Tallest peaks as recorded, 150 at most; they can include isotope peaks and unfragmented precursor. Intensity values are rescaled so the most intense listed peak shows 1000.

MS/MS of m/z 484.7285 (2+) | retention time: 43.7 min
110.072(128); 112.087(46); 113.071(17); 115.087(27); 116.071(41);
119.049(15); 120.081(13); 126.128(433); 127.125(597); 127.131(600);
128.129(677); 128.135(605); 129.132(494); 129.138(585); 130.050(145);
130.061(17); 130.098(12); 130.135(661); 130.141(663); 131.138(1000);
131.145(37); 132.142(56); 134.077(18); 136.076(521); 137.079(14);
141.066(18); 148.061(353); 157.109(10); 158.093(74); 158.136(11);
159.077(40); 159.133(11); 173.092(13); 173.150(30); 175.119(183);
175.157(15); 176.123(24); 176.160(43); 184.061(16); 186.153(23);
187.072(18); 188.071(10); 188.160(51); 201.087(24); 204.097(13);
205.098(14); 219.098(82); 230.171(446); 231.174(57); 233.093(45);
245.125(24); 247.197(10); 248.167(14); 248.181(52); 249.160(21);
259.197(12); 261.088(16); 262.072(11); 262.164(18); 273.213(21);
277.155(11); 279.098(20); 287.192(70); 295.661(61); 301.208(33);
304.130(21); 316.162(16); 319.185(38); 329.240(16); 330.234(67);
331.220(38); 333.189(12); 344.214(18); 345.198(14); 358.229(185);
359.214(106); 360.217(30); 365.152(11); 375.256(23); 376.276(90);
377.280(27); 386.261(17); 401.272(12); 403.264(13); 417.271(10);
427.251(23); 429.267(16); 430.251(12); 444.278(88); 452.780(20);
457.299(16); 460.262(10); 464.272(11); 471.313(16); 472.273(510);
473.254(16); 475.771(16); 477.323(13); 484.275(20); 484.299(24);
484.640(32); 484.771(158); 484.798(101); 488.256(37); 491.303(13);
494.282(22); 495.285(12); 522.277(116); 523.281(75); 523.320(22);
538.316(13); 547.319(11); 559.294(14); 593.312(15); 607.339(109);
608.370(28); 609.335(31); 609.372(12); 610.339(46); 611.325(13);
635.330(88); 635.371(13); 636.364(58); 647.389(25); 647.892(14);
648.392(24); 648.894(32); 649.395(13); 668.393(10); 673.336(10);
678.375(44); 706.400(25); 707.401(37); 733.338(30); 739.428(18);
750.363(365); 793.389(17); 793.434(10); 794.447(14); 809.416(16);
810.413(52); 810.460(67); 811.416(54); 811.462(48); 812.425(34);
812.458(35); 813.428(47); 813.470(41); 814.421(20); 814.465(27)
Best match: (tmt)-GANYDAE, probability 0.95
Chemical formula: C38[13C]4H62N9[15N]O16
Precursor error: -2.6 ppm
Intensity explained: 73%
Cleavages seen: 6 of 6
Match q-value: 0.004
Fragment assignments: reporter (126.128) | reporter (127.125) | reporter (127.131) | reporter (128.129) | reporter (128.135) | reporter (129.132) | reporter (129.138) | y1-H2O (130.050) | reporter (130.135) | reporter (130.141) | reporter (131.138) | reporter (131.145) | reporter M+1 (132.142) | imm. Y (136.076) | imm. Y M+1 (137.079) | y1 (148.061) | internal-DA-CO (159.077) | internal-DA (187.072) | y2-H2O (201.087) | y2 (219.098) | tag ion (230.171) | tag ion M+1 (231.174) | a1 (259.197) | internal-YD (279.098) | b1 (287.192) | a2 (330.234) | b2 (358.229) | a3 (444.278) | b3 (472.273) | a4 (607.339) | b4 (635.330) | b5-NH3 (733.338) | b5 (750.363)

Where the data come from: The sample under study is from Saccharomyces cerevisiae. Conditions of this sample: strain: BY4743 (diploid); material: isolated nuclei. The digesting enzyme was trypsin. Instrument = Q Exactive.